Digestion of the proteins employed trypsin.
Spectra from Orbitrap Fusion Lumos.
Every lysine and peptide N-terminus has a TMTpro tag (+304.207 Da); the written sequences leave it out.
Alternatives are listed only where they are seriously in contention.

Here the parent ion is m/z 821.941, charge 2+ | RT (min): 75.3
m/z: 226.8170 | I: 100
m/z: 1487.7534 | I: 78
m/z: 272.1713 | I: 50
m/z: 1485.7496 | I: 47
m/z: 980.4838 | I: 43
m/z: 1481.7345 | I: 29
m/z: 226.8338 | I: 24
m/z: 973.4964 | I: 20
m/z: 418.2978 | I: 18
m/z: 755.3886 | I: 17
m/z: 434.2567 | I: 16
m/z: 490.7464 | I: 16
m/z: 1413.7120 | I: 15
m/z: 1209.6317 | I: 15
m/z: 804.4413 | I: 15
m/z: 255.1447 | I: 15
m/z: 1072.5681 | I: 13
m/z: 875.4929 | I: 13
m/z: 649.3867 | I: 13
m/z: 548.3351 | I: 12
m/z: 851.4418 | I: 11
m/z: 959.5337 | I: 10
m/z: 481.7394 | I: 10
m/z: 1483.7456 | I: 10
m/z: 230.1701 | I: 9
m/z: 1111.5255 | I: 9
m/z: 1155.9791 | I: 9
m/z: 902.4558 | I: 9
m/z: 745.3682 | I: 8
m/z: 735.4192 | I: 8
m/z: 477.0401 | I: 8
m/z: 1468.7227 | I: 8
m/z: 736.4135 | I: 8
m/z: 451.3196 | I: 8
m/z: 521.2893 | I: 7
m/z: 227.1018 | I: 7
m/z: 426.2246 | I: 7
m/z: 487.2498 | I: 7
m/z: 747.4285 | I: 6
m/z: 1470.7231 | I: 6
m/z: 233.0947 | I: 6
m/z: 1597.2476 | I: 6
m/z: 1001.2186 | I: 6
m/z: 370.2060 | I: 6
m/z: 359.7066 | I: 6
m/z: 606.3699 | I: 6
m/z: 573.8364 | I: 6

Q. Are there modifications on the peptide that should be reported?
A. No modification to report.

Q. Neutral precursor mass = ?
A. 1641.867 Da, found by subtracting 1.00728 from the m/z and multiplying the difference by 2.

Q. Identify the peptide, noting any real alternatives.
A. ESYAFAVLGEPR (confidence 99%)

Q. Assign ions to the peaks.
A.
m/z 255.1447: y2-NH3
m/z 272.1713: y2
m/z 434.2567: b1
m/z 521.2893: b2
m/z 755.3886: b4
m/z 902.4558: b5
m/z 959.5337: y9
m/z 973.4964: b6
m/z 1072.5681: b7
m/z 1209.6317: y11